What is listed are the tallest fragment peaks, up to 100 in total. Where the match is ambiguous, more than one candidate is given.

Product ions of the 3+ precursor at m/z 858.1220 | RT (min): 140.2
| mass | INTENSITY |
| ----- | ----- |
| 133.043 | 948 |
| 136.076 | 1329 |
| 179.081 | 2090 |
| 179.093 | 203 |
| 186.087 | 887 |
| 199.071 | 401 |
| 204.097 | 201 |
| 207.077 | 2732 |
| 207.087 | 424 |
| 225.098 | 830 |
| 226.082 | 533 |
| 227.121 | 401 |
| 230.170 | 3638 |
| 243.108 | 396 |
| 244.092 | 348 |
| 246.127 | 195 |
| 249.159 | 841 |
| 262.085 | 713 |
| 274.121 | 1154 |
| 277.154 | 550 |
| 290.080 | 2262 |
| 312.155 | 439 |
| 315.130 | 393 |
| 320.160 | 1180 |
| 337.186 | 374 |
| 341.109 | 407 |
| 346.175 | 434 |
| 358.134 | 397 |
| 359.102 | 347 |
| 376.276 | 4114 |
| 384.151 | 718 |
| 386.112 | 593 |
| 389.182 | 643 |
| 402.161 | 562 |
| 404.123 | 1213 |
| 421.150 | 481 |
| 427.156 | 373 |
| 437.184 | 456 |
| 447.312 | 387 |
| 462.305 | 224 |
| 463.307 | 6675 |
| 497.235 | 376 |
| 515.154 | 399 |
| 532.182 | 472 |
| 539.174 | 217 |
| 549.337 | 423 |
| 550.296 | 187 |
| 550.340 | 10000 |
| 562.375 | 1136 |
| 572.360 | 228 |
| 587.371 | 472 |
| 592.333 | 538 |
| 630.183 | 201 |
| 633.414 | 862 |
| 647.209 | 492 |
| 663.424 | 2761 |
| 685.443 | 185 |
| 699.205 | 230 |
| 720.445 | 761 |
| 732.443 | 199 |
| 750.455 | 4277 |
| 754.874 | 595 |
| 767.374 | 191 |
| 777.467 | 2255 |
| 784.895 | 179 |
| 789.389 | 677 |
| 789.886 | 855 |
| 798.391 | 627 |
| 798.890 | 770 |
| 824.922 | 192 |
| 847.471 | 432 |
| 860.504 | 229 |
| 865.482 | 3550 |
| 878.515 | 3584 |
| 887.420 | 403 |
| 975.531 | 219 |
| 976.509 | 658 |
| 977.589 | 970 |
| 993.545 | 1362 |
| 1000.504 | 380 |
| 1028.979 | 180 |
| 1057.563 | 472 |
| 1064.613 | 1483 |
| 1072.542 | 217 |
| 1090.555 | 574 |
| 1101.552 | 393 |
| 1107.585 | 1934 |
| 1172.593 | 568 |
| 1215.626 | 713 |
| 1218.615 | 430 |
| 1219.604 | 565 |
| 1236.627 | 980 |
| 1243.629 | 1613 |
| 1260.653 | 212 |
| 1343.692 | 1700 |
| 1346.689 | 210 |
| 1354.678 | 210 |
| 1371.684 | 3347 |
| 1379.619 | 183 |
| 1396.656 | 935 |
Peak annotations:
- 376.28: y1+
- 463.31: y2+
- 562.38: y3+
- 633.41: y4+
- 720.45: y5+
- 777.47: y6+
- 878.52: y7+
- 977.59: y8+
- 1064.61: y9+
- 315.13: b3+
- 402.16: b4+
- 887.42: b8+
- 1000.50: b9+
- 1101.55: b10+
- 1172.59: b11+
- 1243.63: b12+
- 1371.68: b13+
- 754.87: b14++
- 798.39: b15++
- 860.50: y7-H2O+
- 592.33: y10-H2O++
- 384.15: b4-H2O+
- 497.24: b5-H2O+
- 789.39: b15-H2O++
- 1215.63: a12+
- 1343.69: a13+
- 230.17: whole tag
- 789.89: b15-H2O++ 13C
- 798.89: b15++ 13C
Top hit: (ac)-SGQSLTDRITAAQHSVTGSAVSK(tmt)
Assignment confidence: almost certain
Runners-up: none found
Mods: acetylation on the N-terminus and a TMT 6/10/11-plex tag on K23 | Monoisotopic mass: 2571.3455 Da | Precursor mass error: -0.5 ppm | Species: Homo sapiens | Precursor neutral mass: 2571.344 Da | Stretches of unproven order: S1-Q3, L5-R8

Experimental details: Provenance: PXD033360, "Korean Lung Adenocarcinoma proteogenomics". Sample organism: Homo sapiens. Conditions of this sample: material: lung tissue; clinical group: never-smoker lung adenocarcinoma without EGFR or ALK alteration; extract: tryptic peptides, high-pH reversed-phase fraction, global proteome; fraction: 13. The protease here was trypsin. Instrument and fragmentation method: Q Exactive, HCD.